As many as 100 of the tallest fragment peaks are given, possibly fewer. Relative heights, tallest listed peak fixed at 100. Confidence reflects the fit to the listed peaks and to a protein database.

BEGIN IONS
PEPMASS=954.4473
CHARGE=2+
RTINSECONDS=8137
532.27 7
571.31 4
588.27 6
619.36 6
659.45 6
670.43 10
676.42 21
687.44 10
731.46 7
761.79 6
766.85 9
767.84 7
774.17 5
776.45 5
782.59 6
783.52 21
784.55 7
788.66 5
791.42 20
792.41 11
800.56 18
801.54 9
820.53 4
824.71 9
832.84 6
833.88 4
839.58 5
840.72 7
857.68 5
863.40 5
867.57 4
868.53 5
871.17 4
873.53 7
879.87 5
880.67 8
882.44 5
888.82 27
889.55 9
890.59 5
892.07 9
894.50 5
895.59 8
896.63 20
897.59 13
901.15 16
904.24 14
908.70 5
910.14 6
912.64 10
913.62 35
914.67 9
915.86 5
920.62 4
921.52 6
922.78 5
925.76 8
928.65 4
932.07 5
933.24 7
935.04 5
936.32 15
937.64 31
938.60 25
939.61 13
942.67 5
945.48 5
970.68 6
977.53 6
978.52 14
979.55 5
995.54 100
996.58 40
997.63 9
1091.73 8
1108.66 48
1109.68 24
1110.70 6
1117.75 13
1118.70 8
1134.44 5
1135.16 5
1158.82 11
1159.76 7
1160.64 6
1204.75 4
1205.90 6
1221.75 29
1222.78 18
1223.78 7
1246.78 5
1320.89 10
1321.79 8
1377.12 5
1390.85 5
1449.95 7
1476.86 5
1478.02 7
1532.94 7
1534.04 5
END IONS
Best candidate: AC[Carbamidomethyl]NLEVILGFDGSRDQN
Confidence: 99%
Alternative assignments: none
Modifications: carbamidomethylation on C2 | Molecular formula: C79H126N24O29S | Explained intensity: 58% | Cleavages seen: 11 of 16 | Observed mass: 1906.880 Da | Peptide ends: one end was not made by the enzyme | Residues the ladder does not order: A1-E5, S13-R14
Peak assignments: 571.31 = b5-NH3, 619.36 = y5, 670.43 = b6-NH3, 676.42 = y6, 687.44 = b6, 782.59 = b7-H2O, 783.52 = b7-NH3, 784.55 = b7-NH3 iso1, 791.42 = y7, 792.41 = y7 iso1, 800.56 = b7, 801.54 = b7 iso1, 824.71 = b15++, 888.82 = b16++, 895.59 = b8-H2O, 896.63 = b8-NH3, 897.59 = b8-NH3 iso1, 913.62 = b8, 914.67 = b8 iso1, 920.62 = y8-H2O, 921.52 = y8-NH3, 942.67 = a9, 970.68 = b9, 977.53 = y9-H2O, 978.52 = y9-NH3, 979.55 = y9-NH3 iso1, 995.54 = y9, 996.58 = y9 iso1, 1108.66 = y10, 1109.68 = y10 iso1, 1117.75 = b10, 1118.70 = b10 iso1, 1221.75 = y11, 1222.78 = y11 iso1, 1320.89 = y12, 1321.79 = y12 iso1, 1532.94 = b14, 1534.04 = b14 iso1

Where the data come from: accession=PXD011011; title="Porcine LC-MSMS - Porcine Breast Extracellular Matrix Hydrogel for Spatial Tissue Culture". Sample: Sus scrofa domesticus. Recorded for this sample: material: decellularized breast fatty tissue extracellular matrix. Digestion enzyme: trypsin. Spectra from LTQ Orbitrap Elite. MS2 resolution: low (0.5 m/z tolerance).